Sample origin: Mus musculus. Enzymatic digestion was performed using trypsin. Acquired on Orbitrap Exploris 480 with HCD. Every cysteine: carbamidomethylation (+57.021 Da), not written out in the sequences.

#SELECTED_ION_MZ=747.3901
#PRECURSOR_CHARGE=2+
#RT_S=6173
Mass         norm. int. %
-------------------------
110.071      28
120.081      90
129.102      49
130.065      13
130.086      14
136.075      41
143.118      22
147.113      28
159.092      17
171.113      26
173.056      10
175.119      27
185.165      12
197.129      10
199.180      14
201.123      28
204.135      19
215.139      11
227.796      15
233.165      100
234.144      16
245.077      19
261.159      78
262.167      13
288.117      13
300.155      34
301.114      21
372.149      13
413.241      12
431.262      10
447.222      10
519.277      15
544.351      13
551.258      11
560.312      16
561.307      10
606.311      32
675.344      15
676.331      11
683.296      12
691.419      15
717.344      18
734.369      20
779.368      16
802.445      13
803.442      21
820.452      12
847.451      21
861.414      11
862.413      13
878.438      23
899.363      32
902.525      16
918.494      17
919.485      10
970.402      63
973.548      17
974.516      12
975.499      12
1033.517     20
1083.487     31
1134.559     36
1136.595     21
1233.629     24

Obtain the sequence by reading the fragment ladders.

The 2+ precursor at m/z 747.3901 corresponds to a neutral mass of 1492.766 Da.

y ladder from the C-terminus, baseline water + proton = 19.018:
y1 147.113: +128.095 = K
y2 234.144: +87.031 = S
y 519.277: +285.133 = a mass that would fit E + R, or V + W
y 606.311: +87.034 = S
y 734.369: +128.058 = Q
y 847.451: +113.082 = L/I
y 918.494: +71.043 = A
y 1033.517: +115.023 = D
y 1134.559: +101.042 = T
y 1233.629: +99.070 = V
Going from the last y ion to the whole peptide (MH+): 260.14 = a mass that would fit F + L/I

Reading, N- to C-terminus: <260.14>VTDALQS<285.133>SK (unresolved stretches are given as masses). Any L could be I.

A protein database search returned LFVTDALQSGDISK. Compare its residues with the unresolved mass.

LF weighs 260.152, for the gap of 260.14.
GDI weighs 285.132, for the gap of 285.133.
Total: 1492.777 Da calculated, 1492.766 Da from the precursor.

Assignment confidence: strong
Peak assignments: [(120.081, "immonium F"), (129.102, "y1-H2O"), (130.086, "y1-NH3"), (147.113, "y1"), (233.165, "a2"), (234.144, "y2"), (261.159, "b2"), (288.117, "int. TDA"), (300.155, "int. DAL"), (519.277, "y5"), (606.311, "y6"), (717.344, "y7-NH3"), (734.369, "y7"), (847.451, "y8"), (918.494, "y9"), (1033.517, "y10"), (1134.559, "y11"), (1233.629, "y12")]